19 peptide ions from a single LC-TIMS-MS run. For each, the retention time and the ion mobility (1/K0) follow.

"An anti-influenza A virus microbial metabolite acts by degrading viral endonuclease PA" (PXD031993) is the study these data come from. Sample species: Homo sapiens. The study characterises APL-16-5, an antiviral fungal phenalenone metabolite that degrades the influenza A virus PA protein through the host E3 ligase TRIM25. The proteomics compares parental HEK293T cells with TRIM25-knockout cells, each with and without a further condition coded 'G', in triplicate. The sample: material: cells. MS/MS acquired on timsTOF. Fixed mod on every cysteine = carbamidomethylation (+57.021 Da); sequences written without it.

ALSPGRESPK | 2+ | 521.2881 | 19.9 min | 0.866
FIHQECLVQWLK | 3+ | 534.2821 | 58.0 min | 0.820
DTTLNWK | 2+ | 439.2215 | 27.7 min | 0.758
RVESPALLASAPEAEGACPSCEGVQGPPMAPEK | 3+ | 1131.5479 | 49.2 min | 1.108
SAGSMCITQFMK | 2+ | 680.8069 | 52.4 min | 0.971
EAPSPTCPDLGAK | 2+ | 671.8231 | 21.1 min | 0.950
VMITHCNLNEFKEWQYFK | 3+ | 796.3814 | 56.6 min | 1.019
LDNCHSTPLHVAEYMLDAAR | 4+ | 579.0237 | 61.5 min | 0.844
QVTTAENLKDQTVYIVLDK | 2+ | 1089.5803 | 53.8 min | 1.321
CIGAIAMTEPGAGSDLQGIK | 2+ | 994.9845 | 54.2 min | 1.182
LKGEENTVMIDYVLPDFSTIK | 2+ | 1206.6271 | 78.4 min | 1.324
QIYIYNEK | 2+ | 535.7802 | 25.9 min | 0.884
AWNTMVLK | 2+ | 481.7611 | 42.1 min | 0.837
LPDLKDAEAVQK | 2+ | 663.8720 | 29.0 min | 0.992
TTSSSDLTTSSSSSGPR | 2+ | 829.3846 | 9.5 min | 1.073
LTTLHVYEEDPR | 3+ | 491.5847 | 28.0 min | 0.826
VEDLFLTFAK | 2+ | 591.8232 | 70.4 min | 0.913
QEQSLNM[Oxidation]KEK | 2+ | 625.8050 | 25.7 min | 0.937
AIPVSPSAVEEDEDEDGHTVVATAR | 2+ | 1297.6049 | 41.1 min | 1.314